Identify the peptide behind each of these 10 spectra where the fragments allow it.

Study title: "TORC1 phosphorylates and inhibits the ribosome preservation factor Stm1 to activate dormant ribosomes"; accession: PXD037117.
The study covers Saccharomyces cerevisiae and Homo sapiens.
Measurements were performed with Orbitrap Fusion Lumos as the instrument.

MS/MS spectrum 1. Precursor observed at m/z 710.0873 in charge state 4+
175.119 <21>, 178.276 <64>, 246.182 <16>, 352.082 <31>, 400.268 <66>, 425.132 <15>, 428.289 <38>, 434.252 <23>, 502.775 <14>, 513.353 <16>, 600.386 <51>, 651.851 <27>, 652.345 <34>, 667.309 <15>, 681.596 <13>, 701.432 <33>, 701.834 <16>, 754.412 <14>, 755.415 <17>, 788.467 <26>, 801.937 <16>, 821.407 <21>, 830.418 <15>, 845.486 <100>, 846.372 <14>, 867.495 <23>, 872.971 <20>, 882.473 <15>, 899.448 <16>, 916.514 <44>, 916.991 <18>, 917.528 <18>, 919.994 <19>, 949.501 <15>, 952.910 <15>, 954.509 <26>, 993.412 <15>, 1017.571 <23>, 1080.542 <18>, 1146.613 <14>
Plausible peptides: {"KSFSKEELMSS[+79.9663]DLEETAGSTSIPKR": "possible", "KSFSKEELMS[+79.9663]SDLEETAGSTSIPKR": "unlikely"}
Fragment assignments under the best match: y8 = 845.486; y3 = 400.268; y5 = 600.386; y6 = 701.432; y7 = 788.467; y10 = 1017.571; y1 = 175.119; b9 = 1080.542; y4 = 513.353; y16-H3PO4²⁺ = 830.418; b8 = 949.501; y11 = 1146.613; b14²⁺ = 846.372

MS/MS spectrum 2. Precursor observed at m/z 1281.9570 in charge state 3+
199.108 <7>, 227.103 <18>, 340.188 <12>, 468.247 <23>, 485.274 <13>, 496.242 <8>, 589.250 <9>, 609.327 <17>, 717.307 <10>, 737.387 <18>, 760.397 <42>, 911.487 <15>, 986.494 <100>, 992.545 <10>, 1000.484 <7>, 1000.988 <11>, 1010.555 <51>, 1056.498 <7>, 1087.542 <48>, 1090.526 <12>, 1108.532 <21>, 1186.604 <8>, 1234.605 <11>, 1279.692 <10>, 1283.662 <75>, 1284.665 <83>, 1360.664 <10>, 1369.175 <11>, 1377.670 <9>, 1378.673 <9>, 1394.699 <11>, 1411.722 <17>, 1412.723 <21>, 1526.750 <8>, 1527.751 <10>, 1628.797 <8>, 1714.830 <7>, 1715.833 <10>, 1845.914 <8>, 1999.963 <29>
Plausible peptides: not identified

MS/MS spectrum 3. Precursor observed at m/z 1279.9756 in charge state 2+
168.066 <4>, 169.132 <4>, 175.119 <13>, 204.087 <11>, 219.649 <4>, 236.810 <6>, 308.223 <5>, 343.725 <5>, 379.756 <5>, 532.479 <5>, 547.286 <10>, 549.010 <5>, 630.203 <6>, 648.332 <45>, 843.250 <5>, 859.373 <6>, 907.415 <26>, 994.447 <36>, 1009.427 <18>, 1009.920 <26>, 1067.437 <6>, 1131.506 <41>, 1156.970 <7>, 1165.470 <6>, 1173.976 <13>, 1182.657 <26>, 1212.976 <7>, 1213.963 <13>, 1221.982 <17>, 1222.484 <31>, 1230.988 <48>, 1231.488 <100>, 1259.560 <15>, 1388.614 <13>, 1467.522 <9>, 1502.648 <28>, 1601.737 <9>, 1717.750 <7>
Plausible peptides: {"DSGS[+79.9663]DGEDDVNEQHSGSDTGSVER": "possible", "DS[+79.9663]GSDGEDDVNEQHSGSDTGSVER": "possible"}
Fragment assignments under the best match: precursor-H3PO4²⁺ iso1 = 1231.488; precursor-H3PO4²⁺ = 1230.988; y6 = 648.332; y11 = 1131.506; y10 = 994.447; y14 = 1502.648; y9 = 907.415; y19²⁺ iso1 = 1009.920; y19²⁺ = 1009.427; y12 = 1259.560; y13 = 1388.614; y23-NH3²⁺ = 1213.963; y1 = 175.119; y5 = 547.286; b14-H3PO4 = 1467.522; y15 = 1601.737; b7-H3PO4 = 630.203

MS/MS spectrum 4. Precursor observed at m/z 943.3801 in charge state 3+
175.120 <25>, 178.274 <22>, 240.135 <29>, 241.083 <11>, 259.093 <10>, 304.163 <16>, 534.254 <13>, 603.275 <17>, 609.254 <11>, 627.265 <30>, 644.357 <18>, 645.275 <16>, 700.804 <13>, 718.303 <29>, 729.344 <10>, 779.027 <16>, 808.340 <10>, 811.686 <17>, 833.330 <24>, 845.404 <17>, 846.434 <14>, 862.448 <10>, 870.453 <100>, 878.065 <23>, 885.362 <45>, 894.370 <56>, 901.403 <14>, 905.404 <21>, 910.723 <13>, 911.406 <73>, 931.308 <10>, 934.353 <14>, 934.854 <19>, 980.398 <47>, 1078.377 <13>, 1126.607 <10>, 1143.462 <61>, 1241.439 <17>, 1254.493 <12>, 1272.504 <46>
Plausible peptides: no reliable match

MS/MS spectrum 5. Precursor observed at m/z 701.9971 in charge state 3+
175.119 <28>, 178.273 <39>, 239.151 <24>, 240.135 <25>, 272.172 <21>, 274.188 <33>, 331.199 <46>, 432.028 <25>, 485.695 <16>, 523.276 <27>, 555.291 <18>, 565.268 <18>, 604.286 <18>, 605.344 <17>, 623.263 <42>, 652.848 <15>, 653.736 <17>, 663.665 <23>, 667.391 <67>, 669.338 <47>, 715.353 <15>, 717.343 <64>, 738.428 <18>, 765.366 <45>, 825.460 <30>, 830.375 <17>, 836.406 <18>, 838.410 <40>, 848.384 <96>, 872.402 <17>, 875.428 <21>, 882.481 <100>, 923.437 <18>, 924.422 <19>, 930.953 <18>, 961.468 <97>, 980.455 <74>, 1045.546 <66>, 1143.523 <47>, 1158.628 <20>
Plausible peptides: no confident match

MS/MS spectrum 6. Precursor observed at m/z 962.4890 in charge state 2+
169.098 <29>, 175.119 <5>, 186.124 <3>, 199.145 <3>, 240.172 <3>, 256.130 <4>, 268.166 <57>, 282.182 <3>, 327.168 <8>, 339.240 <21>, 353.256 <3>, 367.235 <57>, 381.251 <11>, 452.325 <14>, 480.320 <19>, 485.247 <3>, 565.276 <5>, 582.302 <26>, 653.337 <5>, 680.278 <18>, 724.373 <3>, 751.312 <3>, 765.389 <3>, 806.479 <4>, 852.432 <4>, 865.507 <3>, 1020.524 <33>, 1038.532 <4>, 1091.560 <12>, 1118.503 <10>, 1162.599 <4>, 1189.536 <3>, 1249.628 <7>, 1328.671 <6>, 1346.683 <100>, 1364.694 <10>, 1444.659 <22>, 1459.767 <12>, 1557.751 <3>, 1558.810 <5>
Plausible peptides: {"PAVVLPSAAPAGAAAPPSGS[+79.9663]R": "possible", "PAVVLPSAAPAGAAAPPS[+79.9663]GSR": "possible"}
Fragment assignments under the best match: y16-H3PO4 = 1346.683; b3 = 268.166; b4 = 367.235; y12-H3PO4 = 1020.524; b2 = 169.098; y6-H3PO4 = 582.302; y16 = 1444.659; a4 = 339.240; b5 = 480.320; y6 = 680.278; a5 = 452.325; y13-H3PO4 = 1091.560; y17-H3PO4 = 1459.767; y12 = 1118.503; PSAA internal = 327.168; y15-H3PO4 = 1249.628; y7-H3PO4 = 653.337; y1 = 175.119; b9 = 806.479; PSA internal = 256.130; y10-H3PO4 = 852.432; y14-H3PO4 = 1162.599; y17 = 1557.751; a3 = 240.172; y8-H3PO4 = 724.373; y13 = 1189.536; y5-H3PO4 = 485.247; y7 = 751.312; VV internal = 199.145

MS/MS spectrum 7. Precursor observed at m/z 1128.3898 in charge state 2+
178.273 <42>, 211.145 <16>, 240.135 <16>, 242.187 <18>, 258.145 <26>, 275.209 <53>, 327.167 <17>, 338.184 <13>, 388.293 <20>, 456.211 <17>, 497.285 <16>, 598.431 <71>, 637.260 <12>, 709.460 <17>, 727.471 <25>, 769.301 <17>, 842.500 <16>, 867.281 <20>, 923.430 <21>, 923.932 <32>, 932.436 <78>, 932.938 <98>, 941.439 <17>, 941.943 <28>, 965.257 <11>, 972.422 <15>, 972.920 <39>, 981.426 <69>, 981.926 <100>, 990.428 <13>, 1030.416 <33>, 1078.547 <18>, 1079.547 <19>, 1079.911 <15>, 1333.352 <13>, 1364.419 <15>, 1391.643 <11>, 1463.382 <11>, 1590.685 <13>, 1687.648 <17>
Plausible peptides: {"KES[+79.9663]ES[+79.9663]EDS[+79.9663]S[+79.9663]DDEPLIKK": "confident"}
Fragment assignments: y5 = 598.431; y2 = 275.209; b2 = 258.145; y6 = 727.471; b7-H3PO4 = 867.281; y3 = 388.293; b4-H3PO4 = 456.211; y6-H2O = 709.460; b3-H3PO4 = 327.167; y7 = 842.500; b2-H2O = 240.135; y10-H2O²⁺ = 637.260; b7 = 965.257

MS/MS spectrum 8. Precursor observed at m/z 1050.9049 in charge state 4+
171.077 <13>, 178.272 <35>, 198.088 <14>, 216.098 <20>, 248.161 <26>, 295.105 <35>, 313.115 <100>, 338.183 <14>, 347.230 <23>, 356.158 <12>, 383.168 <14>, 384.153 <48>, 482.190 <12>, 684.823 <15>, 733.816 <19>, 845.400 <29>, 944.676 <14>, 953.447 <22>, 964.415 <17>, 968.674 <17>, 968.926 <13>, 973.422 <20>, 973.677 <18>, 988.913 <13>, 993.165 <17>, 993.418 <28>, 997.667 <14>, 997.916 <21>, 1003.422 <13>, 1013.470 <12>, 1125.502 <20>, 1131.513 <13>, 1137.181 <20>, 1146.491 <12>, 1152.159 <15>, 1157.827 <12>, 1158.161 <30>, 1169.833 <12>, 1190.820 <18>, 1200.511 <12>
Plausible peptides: unidentified

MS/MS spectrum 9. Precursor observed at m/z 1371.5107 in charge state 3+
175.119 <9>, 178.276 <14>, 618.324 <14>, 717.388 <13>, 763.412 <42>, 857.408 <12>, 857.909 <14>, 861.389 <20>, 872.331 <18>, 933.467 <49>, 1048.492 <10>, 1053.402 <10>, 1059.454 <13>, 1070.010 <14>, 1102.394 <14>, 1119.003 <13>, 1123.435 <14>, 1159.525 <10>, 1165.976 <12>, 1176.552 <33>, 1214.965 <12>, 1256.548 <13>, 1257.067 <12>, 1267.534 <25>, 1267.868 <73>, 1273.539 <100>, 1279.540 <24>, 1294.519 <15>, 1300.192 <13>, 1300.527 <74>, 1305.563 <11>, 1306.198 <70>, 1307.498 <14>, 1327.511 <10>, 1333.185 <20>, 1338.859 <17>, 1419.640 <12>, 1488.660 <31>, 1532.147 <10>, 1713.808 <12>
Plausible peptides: unassigned

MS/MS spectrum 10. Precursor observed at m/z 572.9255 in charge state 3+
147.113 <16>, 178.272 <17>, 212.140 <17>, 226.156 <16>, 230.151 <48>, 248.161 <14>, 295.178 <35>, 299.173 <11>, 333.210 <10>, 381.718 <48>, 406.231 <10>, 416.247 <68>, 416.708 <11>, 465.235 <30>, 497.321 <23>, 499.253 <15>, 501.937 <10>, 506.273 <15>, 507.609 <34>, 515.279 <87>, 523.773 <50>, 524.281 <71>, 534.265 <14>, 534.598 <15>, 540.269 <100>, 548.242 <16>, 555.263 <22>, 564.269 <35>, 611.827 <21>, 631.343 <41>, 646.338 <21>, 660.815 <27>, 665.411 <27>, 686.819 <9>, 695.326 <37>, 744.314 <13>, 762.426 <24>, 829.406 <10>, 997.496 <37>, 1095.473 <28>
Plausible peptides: {"TKS[+79.9663]PKPAES[+79.9663]PQSATK": "confident"}
Fragment assignments: precursor-H3PO4³⁺ = 540.269; b2 = 230.151; y6 = 631.343; y13-H3PO4²⁺ = 695.326; y10-H3PO4 = 997.496; y10 = 1095.473; y12²⁺ = 660.815; y12-H3PO4²⁺ = 611.827; b2-H2O = 212.140; y1 = 147.113; y10²⁺ = 548.242; y10-H3PO4²⁺ = 499.253; y2 = 248.161; y13²⁺ = 744.314; b3-H3PO4 = 299.173; y4 = 406.231; y8-H3PO4 = 829.406